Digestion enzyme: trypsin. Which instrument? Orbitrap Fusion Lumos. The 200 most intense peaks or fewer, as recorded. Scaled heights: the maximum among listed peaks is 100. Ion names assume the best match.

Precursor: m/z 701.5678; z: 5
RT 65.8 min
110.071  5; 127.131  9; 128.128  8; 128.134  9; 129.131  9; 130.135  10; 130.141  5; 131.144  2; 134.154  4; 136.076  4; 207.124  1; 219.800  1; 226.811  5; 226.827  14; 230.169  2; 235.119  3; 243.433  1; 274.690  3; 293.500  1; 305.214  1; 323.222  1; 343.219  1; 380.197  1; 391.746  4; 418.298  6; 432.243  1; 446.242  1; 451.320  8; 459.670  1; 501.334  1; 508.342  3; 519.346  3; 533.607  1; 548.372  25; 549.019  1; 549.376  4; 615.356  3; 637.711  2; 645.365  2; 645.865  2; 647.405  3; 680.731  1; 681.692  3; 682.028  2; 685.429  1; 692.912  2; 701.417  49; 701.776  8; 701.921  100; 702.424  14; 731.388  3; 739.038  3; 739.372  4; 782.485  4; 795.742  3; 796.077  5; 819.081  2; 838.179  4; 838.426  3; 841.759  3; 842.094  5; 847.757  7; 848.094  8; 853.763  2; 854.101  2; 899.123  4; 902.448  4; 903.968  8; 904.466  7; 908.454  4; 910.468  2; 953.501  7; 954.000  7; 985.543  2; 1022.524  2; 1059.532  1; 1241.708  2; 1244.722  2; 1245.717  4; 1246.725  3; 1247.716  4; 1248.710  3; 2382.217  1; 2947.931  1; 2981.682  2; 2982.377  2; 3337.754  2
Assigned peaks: y1 at 451.32 | y2 at 548.37 | y2(2+) at 274.69 | y3 at 685.43 | y3(2+) at 343.22 | y4 at 782.49 | y4(2+) at 391.75 | y9(2+) at 645.37 | y11(2+) at 731.39 | b1 at 418.30 | b2 at 519.35 | b3 at 647.41 | b12(2+) at 903.97 | b13(2+) at 953.50 | b14(3+) at 681.69 | b16(3+) at 739.04 | b18(3+) at 795.74 | b20(3+) at 853.76 | b2-H2O at 501.33 | int PH-CO at 207.12 | int PH at 235.12 | imm(H) at 110.07 | imm(Y) at 136.08 | whole tag at 305.21 | reporter ion at 127.13 | reporter ion at 128.13 | reporter ion at 128.13 | reporter ion at 129.13 | reporter ion at 130.14 | reporter ion at 130.14 | reporter ion at 131.14 | reporter ion at 134.15 | y2 M+1 at 549.38 | y9(2+) M+1 at 645.87 | b14(3+) M+1 at 682.03 | b16(3+) M+1 at 739.37 | b18(3+) M+1 at 796.08 | b20(3+) M+1 at 854.10 | b12(2+) M+1 at 904.47 | b13(2+) M+1 at 954.00
Suggested sequence: (+304.21)-LTQEQLDNFRQEVHGN(+0.98)GLSSYPHPK(+304.21)
Estimated probability: 90%
PTMs: a TMTpro tag on the N-terminus, deamidation on N16 and a TMTpro tag on K25
Monoisotopic mass: 3502.8090 Da
Cleavages seen: 13 of 24
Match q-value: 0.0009
Neutral mass: 3502.803 Da